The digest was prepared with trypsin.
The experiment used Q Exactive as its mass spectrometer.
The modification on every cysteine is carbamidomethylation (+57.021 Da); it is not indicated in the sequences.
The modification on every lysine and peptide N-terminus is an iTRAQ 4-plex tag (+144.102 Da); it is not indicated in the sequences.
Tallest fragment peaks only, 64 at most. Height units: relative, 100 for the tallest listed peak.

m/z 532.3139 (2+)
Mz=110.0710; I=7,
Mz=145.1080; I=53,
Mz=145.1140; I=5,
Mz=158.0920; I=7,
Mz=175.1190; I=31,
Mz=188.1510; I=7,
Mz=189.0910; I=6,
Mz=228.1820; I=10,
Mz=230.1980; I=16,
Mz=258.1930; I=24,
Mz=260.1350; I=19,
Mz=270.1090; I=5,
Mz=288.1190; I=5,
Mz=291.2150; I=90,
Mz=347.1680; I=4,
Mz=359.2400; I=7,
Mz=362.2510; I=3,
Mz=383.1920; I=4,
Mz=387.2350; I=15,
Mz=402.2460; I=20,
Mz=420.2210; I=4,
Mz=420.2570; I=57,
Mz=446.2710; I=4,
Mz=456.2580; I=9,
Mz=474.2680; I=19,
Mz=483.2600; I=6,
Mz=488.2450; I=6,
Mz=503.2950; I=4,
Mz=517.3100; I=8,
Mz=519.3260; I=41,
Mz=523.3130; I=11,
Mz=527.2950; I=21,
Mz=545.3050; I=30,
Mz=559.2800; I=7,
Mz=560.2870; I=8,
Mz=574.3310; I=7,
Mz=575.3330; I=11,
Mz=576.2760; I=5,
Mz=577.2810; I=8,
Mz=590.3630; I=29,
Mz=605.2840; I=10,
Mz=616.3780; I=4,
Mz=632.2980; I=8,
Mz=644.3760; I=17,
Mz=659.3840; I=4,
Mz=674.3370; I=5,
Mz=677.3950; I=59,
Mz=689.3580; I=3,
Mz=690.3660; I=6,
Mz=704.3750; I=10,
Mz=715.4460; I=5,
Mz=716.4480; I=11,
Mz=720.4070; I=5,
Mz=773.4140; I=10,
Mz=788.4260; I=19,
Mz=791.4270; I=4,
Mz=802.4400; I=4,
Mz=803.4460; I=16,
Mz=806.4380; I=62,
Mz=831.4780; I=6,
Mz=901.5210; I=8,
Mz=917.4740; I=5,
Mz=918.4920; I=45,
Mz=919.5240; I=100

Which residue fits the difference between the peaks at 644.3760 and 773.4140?
They sit 129.0380 apart, and that matches glutamate (E) (residue mass 129.0426).

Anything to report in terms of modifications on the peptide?
No, there is none to report.

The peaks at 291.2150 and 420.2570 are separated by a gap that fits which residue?
The residue matching the gap of 129.0420 is glutamate (E), residue mass 129.0426.

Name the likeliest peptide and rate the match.
LESAVEK - very high, 99%

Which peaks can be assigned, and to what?
145.1080 cleaved tag, 230.1980 a1+, 258.1930 b1+, 270.1090 int ESA-H2O, 288.1190 int ESA, 291.2150 y1+, 359.2400 a2+, 387.2350 b2+, 402.2460 y2-H2O+, 420.2570 y2+, 446.2710 a3+, 456.2580 b3-H2O+, 474.2680 b3+, 517.3100 a4+, 519.3260 y3+, 523.3130 parent-H2O++, 527.2950 b4-H2O+, 545.3050 b4+, 590.3630 y4+, 616.3780 a5+, 644.3760 b5+, 659.3840 y5-H2O+, 677.3950 y5+, 773.4140 b6+, 788.4260 y6-H2O+, 806.4380 y6+

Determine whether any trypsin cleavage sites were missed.
No missed sites.

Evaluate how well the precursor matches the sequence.
Theoretical m/z = 532.3155, thus error = -3.0 ppm.

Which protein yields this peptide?
Fibrous sheath-interacting protein 2 (Fsip2, A2ARZ3), residues 761 to 767.

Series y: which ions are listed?
y1, y2, y3, y4, y5 and y6.